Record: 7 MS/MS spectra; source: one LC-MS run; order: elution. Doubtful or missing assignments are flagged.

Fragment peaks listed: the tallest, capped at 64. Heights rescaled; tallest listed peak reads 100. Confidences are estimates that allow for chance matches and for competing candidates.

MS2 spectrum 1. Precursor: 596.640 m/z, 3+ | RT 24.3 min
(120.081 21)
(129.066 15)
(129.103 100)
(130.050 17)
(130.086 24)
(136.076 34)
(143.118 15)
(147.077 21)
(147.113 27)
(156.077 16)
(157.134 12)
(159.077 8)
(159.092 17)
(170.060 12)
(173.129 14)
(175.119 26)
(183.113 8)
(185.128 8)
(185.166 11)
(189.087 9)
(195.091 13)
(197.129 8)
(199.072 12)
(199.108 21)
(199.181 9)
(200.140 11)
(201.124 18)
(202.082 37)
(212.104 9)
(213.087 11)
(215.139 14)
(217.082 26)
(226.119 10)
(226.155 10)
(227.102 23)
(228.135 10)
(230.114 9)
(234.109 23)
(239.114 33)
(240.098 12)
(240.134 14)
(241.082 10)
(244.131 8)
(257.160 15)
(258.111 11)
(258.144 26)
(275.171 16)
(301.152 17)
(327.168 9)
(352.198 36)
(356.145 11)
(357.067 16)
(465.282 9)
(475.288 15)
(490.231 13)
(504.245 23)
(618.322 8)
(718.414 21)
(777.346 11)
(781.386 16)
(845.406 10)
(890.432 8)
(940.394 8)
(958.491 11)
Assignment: QESEKPEELGSVTVQK
Probability: 90%
Lower-ranked matches: none close
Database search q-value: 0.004
Protein's organism: Mus musculus
Neutral mass: 1786.898 Da
Annotated peaks: 129.103 [y(1)-H2O]; 130.086 [y(1)-NH3]; 147.113 [y(1)]; 230.114 [a(2)]; 240.098 [b(2)-H2O]; 241.082 [b(2)-NH3]; 257.160 [y(2)-H2O]; 258.111 [b(2)]; 258.144 [y(2)-NH3]; 275.171 [y(2)]; 475.288 [y(4)]; 718.414 [y(7)]; 940.394 [b(8)-NH3]

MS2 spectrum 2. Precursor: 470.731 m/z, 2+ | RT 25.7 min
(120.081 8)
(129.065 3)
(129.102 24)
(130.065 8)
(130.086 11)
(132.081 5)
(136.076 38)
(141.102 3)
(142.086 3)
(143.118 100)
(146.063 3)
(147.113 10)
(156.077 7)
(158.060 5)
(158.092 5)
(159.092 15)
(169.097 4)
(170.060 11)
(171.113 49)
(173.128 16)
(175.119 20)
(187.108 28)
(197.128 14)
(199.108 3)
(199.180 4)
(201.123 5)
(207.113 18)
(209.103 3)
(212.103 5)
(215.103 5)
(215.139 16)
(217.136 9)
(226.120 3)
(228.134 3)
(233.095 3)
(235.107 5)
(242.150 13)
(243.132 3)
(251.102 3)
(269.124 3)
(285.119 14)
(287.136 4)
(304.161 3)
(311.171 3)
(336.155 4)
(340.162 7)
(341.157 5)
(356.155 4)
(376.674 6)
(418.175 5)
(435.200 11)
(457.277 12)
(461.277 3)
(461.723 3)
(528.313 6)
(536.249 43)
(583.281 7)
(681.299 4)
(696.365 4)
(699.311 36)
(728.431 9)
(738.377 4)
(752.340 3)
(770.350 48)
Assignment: GLAYTMER
Probability: 99%
Lower-ranked matches: none close
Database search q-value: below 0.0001
Protein's organism: Mus musculus
Neutral mass: 939.447 Da
Annotated peaks: 136.076 [immonium Y]; 143.118 [a(2)]; 158.092 [y(1)-NH3]; 171.113 [b(2)]; 175.119 [y(1)]; 207.113 [int AY-CO]; 233.095 [int TM]; 235.107 [int AY]; 242.150 [b(3)]; 287.136 [y(2)-NH3]; 304.161 [y(2)]; 336.155 [int AYT]; 341.157 [y(5)-H2O^2]; 376.674 [y(6)-H2O^2]; 418.175 [y(3)-NH3]; 435.200 [y(3)]; 461.723 [precursor-H2O^2]; 536.249 [y(4)]; 681.299 [y(5)-H2O]; 699.311 [y(5)]; 752.340 [y(6)-H2O]; 770.350 [y(6)]

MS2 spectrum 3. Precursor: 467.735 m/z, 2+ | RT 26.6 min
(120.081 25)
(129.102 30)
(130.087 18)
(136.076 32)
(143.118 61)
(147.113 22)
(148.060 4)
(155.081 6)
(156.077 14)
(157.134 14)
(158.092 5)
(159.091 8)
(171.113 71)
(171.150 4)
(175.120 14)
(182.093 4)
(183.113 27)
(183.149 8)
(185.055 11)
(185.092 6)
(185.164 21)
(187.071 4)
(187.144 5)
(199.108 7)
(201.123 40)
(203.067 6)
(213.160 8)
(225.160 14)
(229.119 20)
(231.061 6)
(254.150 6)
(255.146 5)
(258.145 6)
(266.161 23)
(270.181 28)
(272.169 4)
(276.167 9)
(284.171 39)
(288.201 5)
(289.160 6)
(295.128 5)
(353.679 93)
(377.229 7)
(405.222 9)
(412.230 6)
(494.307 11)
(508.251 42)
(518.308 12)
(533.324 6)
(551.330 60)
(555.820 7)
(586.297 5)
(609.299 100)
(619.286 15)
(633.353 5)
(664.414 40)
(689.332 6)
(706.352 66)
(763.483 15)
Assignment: LDPTGRFE
Probability: 95%
Lower-ranked matches: none close
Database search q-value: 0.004
Protein's organism: Mus musculus
Neutral mass: 933.455 Da
Annotated peaks: 120.081 [immonium F]; 148.060 [y(1)]; 201.123 [a(2)]; 229.119 [b(2)]; 295.128 [y(2)]; 353.679 [y(6)^2]; 412.230 [int PTGR]; 508.251 [y(4)]; 609.299 [y(5)]; 706.352 [y(6)]

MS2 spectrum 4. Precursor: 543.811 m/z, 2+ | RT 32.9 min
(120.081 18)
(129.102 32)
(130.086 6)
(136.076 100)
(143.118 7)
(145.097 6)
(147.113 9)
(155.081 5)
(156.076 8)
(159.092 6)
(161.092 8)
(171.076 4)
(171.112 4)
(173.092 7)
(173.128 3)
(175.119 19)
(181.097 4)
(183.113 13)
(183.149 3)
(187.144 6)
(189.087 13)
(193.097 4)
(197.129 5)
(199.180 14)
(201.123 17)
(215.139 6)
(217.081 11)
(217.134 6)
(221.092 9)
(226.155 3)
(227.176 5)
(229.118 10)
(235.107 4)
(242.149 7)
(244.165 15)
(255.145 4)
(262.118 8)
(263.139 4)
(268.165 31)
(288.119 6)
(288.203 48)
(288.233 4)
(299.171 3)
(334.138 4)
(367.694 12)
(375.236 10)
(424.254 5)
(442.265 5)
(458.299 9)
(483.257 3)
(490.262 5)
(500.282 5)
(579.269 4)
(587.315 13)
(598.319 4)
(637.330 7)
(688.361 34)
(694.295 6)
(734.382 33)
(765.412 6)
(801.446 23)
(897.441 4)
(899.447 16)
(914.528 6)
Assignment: ATILTSPDLR
Probability: 99%
Lower-ranked matches: none close
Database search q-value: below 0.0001
Protein's organism: Mus musculus
Neutral mass: 1085.607 Da
Annotated peaks: 145.097 [a(2)]; 155.081 [b(2)-H2O]; 173.092 [b(2)]; 175.119 [y(1)]; 268.165 [b(3)-H2O]; 288.203 [y(2)]; 483.257 [y(4)-NH3]; 500.282 [y(4)]; 587.315 [y(5)]; 688.361 [y(6)]; 801.446 [y(7)]; 914.528 [y(8)]

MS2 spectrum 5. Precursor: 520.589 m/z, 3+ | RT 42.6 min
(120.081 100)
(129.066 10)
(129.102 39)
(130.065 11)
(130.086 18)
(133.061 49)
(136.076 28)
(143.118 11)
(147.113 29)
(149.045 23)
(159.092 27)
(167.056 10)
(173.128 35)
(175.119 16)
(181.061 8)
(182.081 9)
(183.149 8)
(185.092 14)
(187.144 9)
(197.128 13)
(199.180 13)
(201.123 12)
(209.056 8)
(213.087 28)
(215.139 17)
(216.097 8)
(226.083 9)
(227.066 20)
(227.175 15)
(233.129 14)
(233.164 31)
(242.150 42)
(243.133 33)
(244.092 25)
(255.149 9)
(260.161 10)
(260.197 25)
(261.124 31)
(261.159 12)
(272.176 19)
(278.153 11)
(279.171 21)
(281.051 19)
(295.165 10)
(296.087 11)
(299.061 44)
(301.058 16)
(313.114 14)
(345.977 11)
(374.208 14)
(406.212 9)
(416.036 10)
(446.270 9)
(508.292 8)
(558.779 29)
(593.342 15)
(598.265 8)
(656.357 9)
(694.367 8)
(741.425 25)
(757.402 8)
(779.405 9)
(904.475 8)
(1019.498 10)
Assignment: DQSLPDFTHIQMK
Probability: 99%
Lower-ranked matches: none close
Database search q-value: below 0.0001
Protein's organism: Mus musculus
Neutral mass: 1558.745 Da
Annotated peaks: 120.081 [immonium F]; 129.102 [y(1)-H2O]; 130.086 [y(1)-NH3]; 147.113 [y(1)]; 216.097 [a(2)]; 226.083 [b(2)-H2O]; 227.066 [b(2)-NH3]; 244.092 [b(2)]; 261.124 [y(2)-NH3]; 278.153 [y(2)]; 313.114 [b(3)-H2O]; 406.212 [y(3)]; 558.779 [y(9)^2]; 598.265 [int PDFTH]; 656.357 [y(5)]; 757.402 [y(6)]; 904.475 [y(7)]; 1019.498 [y(8)]

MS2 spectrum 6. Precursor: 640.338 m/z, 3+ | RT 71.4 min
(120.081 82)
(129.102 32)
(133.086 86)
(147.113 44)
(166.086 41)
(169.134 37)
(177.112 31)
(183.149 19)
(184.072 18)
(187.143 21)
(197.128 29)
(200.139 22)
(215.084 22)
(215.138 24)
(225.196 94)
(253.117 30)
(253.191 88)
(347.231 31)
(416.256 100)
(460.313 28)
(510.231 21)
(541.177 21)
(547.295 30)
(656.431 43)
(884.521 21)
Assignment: (+26)-ILYMMDEINNPVLTVK
Probability: 90%
Lower-ranked matches: none close
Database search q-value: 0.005
Neutral mass: 1917.992 Da
Annotated peaks: 129.102 [y(1)-H2O]; 147.113 [y(1)]; 169.134 [int PV-CO]; 187.143 [int LT-CO]; 197.128 [int PV]; 215.138 [int LT]; 225.196 [a(2)]; 253.191 [b(2)]; 347.231 [y(3)]; 416.256 [b(3)]; 460.313 [y(4)]; 541.177 [int YMMD]; 547.295 [b(4)]; 656.431 [y(6)]; 884.521 [y(8)]

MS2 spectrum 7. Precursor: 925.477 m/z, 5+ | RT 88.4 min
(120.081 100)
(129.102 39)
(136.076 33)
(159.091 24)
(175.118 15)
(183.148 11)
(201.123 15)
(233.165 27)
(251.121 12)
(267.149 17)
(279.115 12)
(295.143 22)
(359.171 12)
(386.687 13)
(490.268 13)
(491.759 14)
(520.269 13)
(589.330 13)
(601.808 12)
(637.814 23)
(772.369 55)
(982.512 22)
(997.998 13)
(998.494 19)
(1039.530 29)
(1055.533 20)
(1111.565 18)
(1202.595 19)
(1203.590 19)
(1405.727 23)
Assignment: GTNEWKTVVGMAMFFIGFTALVLIWEKSYVYGPIPHTFDR picked at isotope +2
Probability: 60%
Lower-ranked matches: none close
Neutral mass: 4622.349 Da (M+2 peak)
Annotated peaks: 120.081 [immonium F]; 136.076 [immonium Y]; 159.091 [immonium W]; 175.118 [y(1)]; 201.123 [int TV]; 251.121 [int MF-CO]; 267.149 [int FF-CO]; 279.115 [int MF]; 295.143 [int FF]; 386.687 [y(6)^2]; 491.759 [y(8)^2]; 520.269 [y(9)^2]; 601.808 [y(10)^2]; 637.814 [b(12)^2]; 772.369 [y(6)]; 982.512 [y(8)]; 997.998 [y(16)^2]; 998.494 [b(9)-NH3]; 1039.530 [y(9)]; 1202.595 [y(10)]; 1203.590 [b(11)]

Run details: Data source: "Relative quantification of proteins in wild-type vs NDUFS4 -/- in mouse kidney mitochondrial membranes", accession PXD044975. This one is from Mus musculus. Sample conditions: material: kidney mitochondrial membranes; genotype: wild type; health: healthy; time: age 4-5 weeks. Protease used: trypsin. Recorded with HCD fragmentation (instrument: Q Exactive HF).